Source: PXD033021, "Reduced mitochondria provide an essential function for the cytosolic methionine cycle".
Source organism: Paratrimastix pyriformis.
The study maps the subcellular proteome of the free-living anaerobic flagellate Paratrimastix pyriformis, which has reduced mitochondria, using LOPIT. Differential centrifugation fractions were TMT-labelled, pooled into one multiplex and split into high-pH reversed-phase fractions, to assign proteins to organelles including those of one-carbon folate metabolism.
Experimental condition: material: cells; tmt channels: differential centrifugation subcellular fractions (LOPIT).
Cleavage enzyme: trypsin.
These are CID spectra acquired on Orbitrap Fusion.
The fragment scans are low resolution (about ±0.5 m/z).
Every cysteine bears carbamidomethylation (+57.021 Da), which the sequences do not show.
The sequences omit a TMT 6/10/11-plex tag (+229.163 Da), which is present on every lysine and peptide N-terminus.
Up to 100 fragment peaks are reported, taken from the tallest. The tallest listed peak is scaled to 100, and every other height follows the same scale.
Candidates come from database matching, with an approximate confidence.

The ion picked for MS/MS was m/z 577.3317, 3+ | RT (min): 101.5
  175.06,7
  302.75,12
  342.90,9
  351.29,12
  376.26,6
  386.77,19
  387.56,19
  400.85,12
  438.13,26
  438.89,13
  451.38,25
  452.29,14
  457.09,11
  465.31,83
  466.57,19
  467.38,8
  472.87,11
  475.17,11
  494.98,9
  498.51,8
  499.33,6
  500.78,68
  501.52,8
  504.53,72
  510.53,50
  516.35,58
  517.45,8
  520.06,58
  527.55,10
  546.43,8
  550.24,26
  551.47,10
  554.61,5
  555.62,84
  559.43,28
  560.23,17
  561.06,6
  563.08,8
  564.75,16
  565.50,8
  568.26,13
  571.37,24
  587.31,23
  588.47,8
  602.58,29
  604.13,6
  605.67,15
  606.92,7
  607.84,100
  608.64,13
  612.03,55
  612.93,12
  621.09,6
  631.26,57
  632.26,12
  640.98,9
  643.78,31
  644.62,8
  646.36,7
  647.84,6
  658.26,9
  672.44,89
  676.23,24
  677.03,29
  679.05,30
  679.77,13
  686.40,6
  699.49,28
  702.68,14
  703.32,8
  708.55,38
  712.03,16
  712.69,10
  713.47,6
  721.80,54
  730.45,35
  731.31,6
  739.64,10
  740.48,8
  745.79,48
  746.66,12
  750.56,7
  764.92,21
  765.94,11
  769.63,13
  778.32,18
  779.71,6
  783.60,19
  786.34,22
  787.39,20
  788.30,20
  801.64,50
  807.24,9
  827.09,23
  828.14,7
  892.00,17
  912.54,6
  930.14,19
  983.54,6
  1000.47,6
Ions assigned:
175.06,y1
302.75,b3 2+
351.29,b4 2+
465.31,b6 2+
500.78,b7 2+
516.35,y4
517.45,y4 iso1
607.84,b9 2+
631.26,y5
632.26,y5 iso1
672.44,b10 2+
721.80,b11 2+
730.45,y6
731.31,y6 iso1
801.64,y7
983.54,b7-NH3
1000.47,b7
Sequences that fit: {"RFAPVEAVDEVIR": "firm, 99%"}
Mods: only the fixed ones; Molecular formula: C75[13C]4H129N20[15N]O22; Calculated monoisotopic mass: 1728.9726 Da; Share of listed intensity explained: 31%; Backbone bonds with an ion: 9 of 12; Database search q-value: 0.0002; Protein match: serine--tRNA ligase (PAPYR_8621, A0ABQ8UAB9); Species: Paratrimastix pyriformis; Precursor neutral mass: 1728.973 Da; Order taken from the database: R1-A3, V5-E6